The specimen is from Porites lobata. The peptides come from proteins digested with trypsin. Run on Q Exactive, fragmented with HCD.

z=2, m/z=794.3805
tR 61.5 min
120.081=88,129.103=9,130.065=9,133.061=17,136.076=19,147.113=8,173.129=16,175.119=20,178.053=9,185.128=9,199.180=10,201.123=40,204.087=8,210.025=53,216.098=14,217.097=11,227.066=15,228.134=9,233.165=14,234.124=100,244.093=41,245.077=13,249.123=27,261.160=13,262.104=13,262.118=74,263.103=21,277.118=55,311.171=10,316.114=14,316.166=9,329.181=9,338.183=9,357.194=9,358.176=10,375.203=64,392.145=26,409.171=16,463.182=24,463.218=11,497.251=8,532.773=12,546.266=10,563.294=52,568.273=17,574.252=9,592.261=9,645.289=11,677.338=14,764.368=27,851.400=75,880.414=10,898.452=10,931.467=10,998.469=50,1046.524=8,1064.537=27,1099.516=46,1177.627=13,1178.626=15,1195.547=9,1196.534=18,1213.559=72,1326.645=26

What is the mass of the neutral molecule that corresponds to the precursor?
The expression (m/z − 1.00728) × 2 evaluates to 1586.746 Da.

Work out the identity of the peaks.
234.124: a2
120.081: Imm-F
851.400: y7
262.118: b2
1213.559: y10
375.203: b3
563.294: y4
998.469: y8
1099.516: y9
249.123: internal-TF
764.368: y6
1326.645: y11
175.119: y1
136.076: Imm-Y
1196.534: y10-NH3
677.338: y5
233.165: internal-FL-CO
216.098: internal-NT
261.160: internal-FL
546.266: y4-NH3
358.176: b3-NH3
311.171: internal-LNT-H2O
228.134: internal-LN
357.194: b3-H2O
1195.547: y10-H2O
329.181: internal-LNT
338.183: y2

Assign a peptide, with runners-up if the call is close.
NFLNTFSSNPQYR
Estimated confidence: secure
Close rivals: none close

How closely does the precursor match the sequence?
The m/z calculates to 794.3812, so the error is -0.8 ppm.

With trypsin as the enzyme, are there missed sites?
Missed sites: 0.